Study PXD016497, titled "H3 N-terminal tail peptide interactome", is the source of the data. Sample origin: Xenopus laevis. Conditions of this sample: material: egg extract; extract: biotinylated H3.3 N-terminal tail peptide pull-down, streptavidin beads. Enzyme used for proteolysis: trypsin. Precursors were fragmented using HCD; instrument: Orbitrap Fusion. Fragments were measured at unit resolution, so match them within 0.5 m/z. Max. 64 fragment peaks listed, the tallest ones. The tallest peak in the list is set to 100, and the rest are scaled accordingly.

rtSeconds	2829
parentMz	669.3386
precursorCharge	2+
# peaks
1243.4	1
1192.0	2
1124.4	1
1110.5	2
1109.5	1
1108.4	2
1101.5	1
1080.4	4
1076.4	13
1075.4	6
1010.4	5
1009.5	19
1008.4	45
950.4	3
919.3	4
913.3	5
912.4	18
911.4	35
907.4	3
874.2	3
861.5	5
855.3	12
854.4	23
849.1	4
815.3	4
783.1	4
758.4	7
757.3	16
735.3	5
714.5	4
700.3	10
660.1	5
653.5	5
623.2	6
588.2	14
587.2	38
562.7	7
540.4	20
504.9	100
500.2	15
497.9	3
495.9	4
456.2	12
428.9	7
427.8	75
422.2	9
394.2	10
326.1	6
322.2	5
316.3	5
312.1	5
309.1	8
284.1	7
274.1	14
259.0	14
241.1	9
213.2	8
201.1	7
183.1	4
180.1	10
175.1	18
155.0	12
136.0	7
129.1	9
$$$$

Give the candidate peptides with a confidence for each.
EEAPGPGISPEVR, very high, 99%

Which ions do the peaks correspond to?
175.1: y1+
241.1: b2-H2O+
259.0: b2+
274.1: y2+
312.1: b3-H2O+
427.8: y8++
456.2: y9++ or a5+
500.2: y4+
504.9: y10++
540.4: y11++
587.2: y5+
588.2: y5+ 13C
700.3: y6+
757.3: y7+
758.4: y7+ 13C
854.4: y8+
855.3: y8+ 13C
907.4: a10+
911.4: y9+
912.4: y9+ 13C
1008.4: y10+
1009.5: y10+ 13C

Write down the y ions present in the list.
y1, y2, y4, y5, y6, y7, y8, y9, y10 and y11.

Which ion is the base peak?
What appears at m/z 504.9 is y10++, namely the last 10 residues (PGPGISPEVR), charge 2+.

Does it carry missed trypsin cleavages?
Missed cleavages: none.